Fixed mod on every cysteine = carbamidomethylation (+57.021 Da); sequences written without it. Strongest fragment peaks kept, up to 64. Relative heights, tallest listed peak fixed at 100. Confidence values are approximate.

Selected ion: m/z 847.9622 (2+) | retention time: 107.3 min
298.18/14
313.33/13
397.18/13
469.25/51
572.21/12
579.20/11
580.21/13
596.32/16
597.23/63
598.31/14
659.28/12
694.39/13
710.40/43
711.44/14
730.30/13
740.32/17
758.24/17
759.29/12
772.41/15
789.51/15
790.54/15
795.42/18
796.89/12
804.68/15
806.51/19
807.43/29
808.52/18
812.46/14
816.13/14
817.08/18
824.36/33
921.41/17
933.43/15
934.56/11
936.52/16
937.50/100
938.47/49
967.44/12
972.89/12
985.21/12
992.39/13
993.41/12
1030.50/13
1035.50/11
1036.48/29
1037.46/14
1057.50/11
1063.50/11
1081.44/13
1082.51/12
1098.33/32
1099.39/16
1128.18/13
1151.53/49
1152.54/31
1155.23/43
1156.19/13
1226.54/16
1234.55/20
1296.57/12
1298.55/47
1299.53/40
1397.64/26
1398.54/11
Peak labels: b3 = 298.18, b4 = 397.18, y4 = 469.25, y5-H2O = 579.20, y5-NH3 = 580.21, y5 = 597.23, y5 13C = 598.31, b6 = 659.28, y6 = 710.40, y6 13C = 711.44, a7 = 730.30, b7-H2O = 740.32, b7 = 758.24, y7 = 824.36, y8 = 937.50, y8 13C = 938.47, b9-H2O = 967.44, y9 = 1036.48, y9 13C = 1037.46, b10-NH3 = 1081.44, y10 = 1151.53, y10 13C = 1152.54, b11 = 1226.54, y11 = 1298.55, y11 13C = 1299.53, y12 = 1397.64, y12 13C = 1398.54
Ranked matches:
1. SPLVM(+15.99)DVLNIQGVQR(+10.01), 99%
Calculated monoisotopic mass: 1693.9061 Da | Mass error: +2.2 ppm | Bond coverage: 9 of 14 | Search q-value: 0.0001 | Protein: Cytoplasmic dynein 1 heavy chain 1 (DYNC1H1, Q14204) | Location: 1585-1599 | Protein's organism: Homo sapiens | Order taken from the database: S1-L3, G12-R15

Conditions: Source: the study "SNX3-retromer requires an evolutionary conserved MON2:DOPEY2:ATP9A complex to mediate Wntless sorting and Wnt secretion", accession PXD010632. Material from Homo sapiens was analysed. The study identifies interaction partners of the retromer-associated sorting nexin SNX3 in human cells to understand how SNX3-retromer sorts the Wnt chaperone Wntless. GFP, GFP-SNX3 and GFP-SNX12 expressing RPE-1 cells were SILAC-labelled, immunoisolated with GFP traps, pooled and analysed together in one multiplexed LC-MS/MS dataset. Conditions of this sample: strain: RPE-1; material: cell lysate; extract: GFP nanotrap immunoprecipitation; silac channels: GFP (light), GFP-SNX3 (medium), GFP-SNX12 (heavy). Digestion enzyme: trypsin. Instrument used: LTQ Orbitrap Velos. Fragmentation used: CID. Low-resolution MS/MS; allow 0.5 m/z on fragment masses.